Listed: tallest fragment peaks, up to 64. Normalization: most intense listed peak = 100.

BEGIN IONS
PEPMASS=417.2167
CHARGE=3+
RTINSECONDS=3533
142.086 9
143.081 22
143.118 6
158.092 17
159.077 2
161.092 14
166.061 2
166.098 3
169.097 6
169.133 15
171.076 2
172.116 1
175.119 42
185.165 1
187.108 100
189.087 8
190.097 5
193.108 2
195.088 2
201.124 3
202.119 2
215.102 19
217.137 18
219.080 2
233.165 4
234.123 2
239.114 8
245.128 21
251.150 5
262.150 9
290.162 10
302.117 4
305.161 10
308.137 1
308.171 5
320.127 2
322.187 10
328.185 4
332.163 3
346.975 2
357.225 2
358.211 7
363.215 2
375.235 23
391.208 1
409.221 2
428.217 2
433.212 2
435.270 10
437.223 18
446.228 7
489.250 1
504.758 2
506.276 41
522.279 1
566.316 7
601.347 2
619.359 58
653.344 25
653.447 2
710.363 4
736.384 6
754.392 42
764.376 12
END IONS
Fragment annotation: 158.092 (y1-NH3); 161.092 (a2); 171.076 (b2-H2O); 175.119 (y1); 189.087 (b2); 302.117 (internal TSM-H2O); 305.161 (y2-NH3); 308.171 (internal GLH); 320.127 (internal TSM); 322.187 (y2); 332.163 (internal SML); 409.221 (internal TGLH); 433.212 (internal TSML); 435.270 (y3); 437.223 (y7-H2O²⁺); 446.228 (y7²⁺); 522.279 (y9-H2O²⁺); 566.316 (y4); 653.344 (y5); 736.384 (y6-H2O); 754.392 (y6)
Candidates, best first:
  STGLHTSMLFR, probability 0.99
Mods: none
Chemical formula: C54H88N16O16S
Precursor error: -0.2 ppm
Intensity explained: 35%
Bonds covered: 8 of 10
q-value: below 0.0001
Observed mass: 1248.628 Da
Residues whose order the peaks leave open: S1-T2, G3-L4
Likely co-fragmented peptide: DVLMISR (2+), giving 215.102 (b2); 262.150 (y2); 328.185 (b3); 375.235 (y3); 506.276 (y4); 619.359 (y5)

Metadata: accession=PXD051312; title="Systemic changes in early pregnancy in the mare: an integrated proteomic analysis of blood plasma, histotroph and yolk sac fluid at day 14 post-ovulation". Organism(s): Equus caballus. The study examines systemic proteome changes in early equine pregnancy by comparing blood plasma from pregnant and non-pregnant Thoroughbred mares at day 14 after ovulation. Plasma results were aligned with proteomes of uterine fluid (histotroph) and conceptus yolk sac fluid from 14-day pregnant mares. Plasma lysed in Na2CO3 with inhibitors, sonicated, urea/thiourea denatured, reduced (DTT), alkylated (iodoacetamide), Lys-C/trypsin digested, lipids precipitated with formic acid, desalted; processed in batches of 12; LC-MS/MS on Orbitrap (Exactive Plus / Exploris 480). The enzyme used for digestion was trypsin. Spectra were acquired by HCD fragmentation.